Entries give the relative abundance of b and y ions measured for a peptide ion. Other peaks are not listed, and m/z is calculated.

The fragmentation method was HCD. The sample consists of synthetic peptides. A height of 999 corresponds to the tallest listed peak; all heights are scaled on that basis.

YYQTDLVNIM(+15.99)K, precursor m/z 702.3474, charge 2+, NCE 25
(147.113, 120)(y1)  (294.148, 300)(y2)  (327.134, 669)(b2)  (407.232, 140)(y3)  (424.731, 10)(y7++)  (455.193, 390)(b3)  (521.275, 779)(y4)  (539.284, 350)(y9++)
(556.240, 110)(b4)  (620.344, 390)(y5)  (620.816, 170)(y10++)  (671.267, 100)(b5)  (733.428, 280)(y6)  (784.351, 80)(b6)  (848.455, 420)(y7)  (883.420, 60)(b7)
(949.502, 999)(y8)  (1077.561, 669)(y9)  (1110.547, 30)(b9)  (1240.624, 60)(y10)  (1257.582, 10)(b10)

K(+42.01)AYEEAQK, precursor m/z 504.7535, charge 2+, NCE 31
(147.113, 150)(y1)  (242.150, 380)(b2)  (275.171, 100)(y2)  (346.208, 150)(y3)  (405.213, 160)(b3)  (475.251, 160)(y4)  (534.256, 40)(b4)  (604.294, 210)(y5)
(663.298, 40)(b5)  (734.336, 40)(b6)  (767.357, 999)(y6)  (838.394, 500)(y7)

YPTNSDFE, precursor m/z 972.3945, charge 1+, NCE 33
(261.123, 849)(b2)  (362.171, 539)(b3)  (476.214, 450)(b4)  (497.188, 430)(y4)  (563.246, 290)(b5)  (678.273, 999)(b6)  (809.331, 959)(y7)

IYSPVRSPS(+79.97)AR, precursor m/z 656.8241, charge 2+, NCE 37
(175.119, 999)(y1)  (246.156, 230)(y2)  (277.155, 430)(b2)  (364.187, 160)(b3)  (461.239, 260)(b4)  (716.409, 100)(b6)

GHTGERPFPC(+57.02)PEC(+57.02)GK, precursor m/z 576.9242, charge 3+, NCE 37
(147.113, 140)(y1)  (195.088, 999)(b2)  (204.134, 240)(y2)  (296.135, 120)(b3)  (364.165, 440)(y3)  (441.714, 40)(b8++)  (490.241, 40)(b9++)  (493.208, 40)(y4)
(546.236, 20)(y9++)  (570.256, 80)(b10++)  (590.260, 360)(y5)  (624.287, 40)(y10++)  (717.319, 200)(y12++)  (750.291, 60)(y6)  (767.842, 350)(y13++)  (847.344, 210)(y7)
(882.422, 50)(b8)  (1091.465, 80)(y9)  (1139.505, 20)(b10)

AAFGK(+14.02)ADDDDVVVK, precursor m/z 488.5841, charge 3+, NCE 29
(143.081, 190)(b2)  (147.113, 100)(y1)  (246.181, 140)(y2)  (345.250, 40)(y3)  (444.318, 70)(y4)  (489.282, 10)(b5)  (559.345, 30)(y5)  (587.801, 330)(y11++)
(661.335, 999)(y12++)  (674.372, 40)(y6)  (696.854, 260)(y13++)  (789.399, 20)(y7)  (904.426, 10)(y8)  (975.463, 30)(y9)  (1020.427, 20)(b10)  (1119.495, 10)(b11)

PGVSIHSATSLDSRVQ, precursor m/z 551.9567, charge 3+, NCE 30
(147.076, 999)(y1)  (155.081, 421)(b2)  (246.145, 26)(y2)  (254.150, 158)(b3)  (296.166, 500)(b6++)  (339.682, 526)(b7++)  (341.182, 105)(b4)  (375.201, 237)(b8++)
(425.725, 79)(b9++)  (454.266, 79)(b5)  (469.241, 105)(b10++)  (489.278, 815)(y4)  (583.296, 105)(b12++)  (591.325, 131)(b6)  (600.802, 289)(y11++)  (604.305, 789)(y5)
(657.344, 105)(y12++)  (700.860, 105)(y13++)  (704.863, 79)(b14++)  (717.389, 421)(y6)  (749.394, 105)(b8)  (750.394, 131)(y14++)  (754.397, 79)(b15++)  (778.905, 473)(y15++)
(804.421, 500)(y7)  (905.469, 500)(y8)  (976.506, 210)(y9)  (1063.538, 315)(y10)

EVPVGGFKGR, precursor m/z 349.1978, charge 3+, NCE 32
(175.119, 120)(y1)  (229.118, 30)(b2)  (232.140, 200)(y2)  (254.156, 60)(y4++)  (282.666, 70)(y5++)  (311.177, 330)(y6++)  (360.235, 140)(y3)  (360.711, 190)(y7++)
(409.238, 80)(y8++)  (507.304, 60)(y4)  (564.325, 90)(y5)  (621.347, 999)(y6)  (720.415, 350)(y7)

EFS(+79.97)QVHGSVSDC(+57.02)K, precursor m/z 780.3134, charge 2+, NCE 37
(147.113, 270)(y1)  (277.118, 60)(b2)  (307.143, 999)(y2)  (422.170, 100)(y3)  (445.195, 140)(y8++)  (509.202, 280)(y4)  (608.271, 80)(y5)  (695.303, 120)(y6)
(752.324, 529)(y7)  (889.383, 529)(y8)  (988.452, 110)(y9)

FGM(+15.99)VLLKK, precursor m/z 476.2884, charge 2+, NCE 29
(147.113, 999)(y1)  (205.097, 260)(b2)  (275.208, 300)(y2)  (352.133, 390)(b3)  (374.243, 160)(y6++)  (388.292, 160)(y3)  (402.754, 320)(y7++)  (451.201, 220)(b4)
(501.376, 290)(y4)  (564.285, 100)(b5)  (600.444, 300)(y5)  (804.501, 390)(y7)  (805.464, 120)(b7)

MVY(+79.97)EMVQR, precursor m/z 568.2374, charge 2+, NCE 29
(175.119, 70)(y1)  (231.116, 170)(b2)  (303.178, 90)(y2)  (402.246, 90)(y3)  (474.146, 90)(b3)  (502.717, 250)(y7++)  (533.286, 120)(y4)  (603.188, 70)(b4)
(662.329, 180)(y5)  (734.229, 30)(b5)  (905.359, 999)(y6)  (1004.427, 200)(y7)

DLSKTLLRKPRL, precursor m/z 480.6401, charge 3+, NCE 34
(229.118, 80)(b2)  (385.256, 20)(y3)  (391.772, 10)(y6++)  (448.314, 30)(y7++)  (498.837, 200)(y8++)  (513.351, 20)(y4)  (562.885, 200)(y9++)  (606.401, 999)(y10++)
(662.943, 20)(y11++)